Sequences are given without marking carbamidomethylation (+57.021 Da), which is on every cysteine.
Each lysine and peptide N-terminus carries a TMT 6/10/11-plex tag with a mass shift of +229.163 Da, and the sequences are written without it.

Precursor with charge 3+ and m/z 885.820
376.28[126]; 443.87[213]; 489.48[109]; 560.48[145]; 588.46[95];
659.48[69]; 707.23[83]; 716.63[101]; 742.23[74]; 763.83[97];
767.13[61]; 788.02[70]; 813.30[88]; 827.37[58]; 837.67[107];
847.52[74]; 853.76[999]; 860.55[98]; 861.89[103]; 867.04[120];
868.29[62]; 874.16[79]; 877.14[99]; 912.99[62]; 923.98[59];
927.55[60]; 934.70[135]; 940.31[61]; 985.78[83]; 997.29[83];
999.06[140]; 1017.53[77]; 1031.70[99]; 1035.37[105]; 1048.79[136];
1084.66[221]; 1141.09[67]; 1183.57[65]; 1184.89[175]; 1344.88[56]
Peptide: KETS(+79.97)PETSLIQDEVALK
Match probability: 85%
Not ruled out: KET(+79.97)SPETSLIQDEVALK [10%]
The site of the modification is ambiguous.
Calculated monoisotopic mass: 2654.4388 Da; Cleavages seen: 10 of 16; Source protein: Microtubule-associated protein 2 (Map2, P20357); Protein's organism: Mus musculus; Precursor neutral mass: 2654.438 Da; Order not fixed by the main ion series: K1-E2, T3-P5, E6-T7, S8-I10
Peak annotations, taking the likeliest candidate: 376.28 y1; 443.87 b4-H3PO4 2+; 489.48 y2; 560.48 y3; 659.48 y4; 716.63 b2; 788.02 y12 2+; 813.30 b10 2+; 868.29 b11-H2O 2+; 877.14 b11 2+; 934.70 b12 2+; 999.06 b13 2+; 1031.70 y7; 1035.37 y16 2+ or b15-H3PO4 2+; 1048.79 b14 2+; 1344.88 y10

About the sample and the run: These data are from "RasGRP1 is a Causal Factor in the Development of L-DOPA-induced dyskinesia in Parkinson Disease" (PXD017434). Origin (species): Mus musculus. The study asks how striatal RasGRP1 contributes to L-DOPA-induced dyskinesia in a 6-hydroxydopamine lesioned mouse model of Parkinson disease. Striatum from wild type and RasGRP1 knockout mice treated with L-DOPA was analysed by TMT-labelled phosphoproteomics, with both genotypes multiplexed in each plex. Conditions of this sample: material: striatum; treatment: L-DOPA; extract: phosphopeptide enrichment (Fe-NTA). Digestion: trypsin. Note that the data were acquired on Orbitrap Fusion with CID fragmentation. Fragment m/z values are accurate only to about 0.5.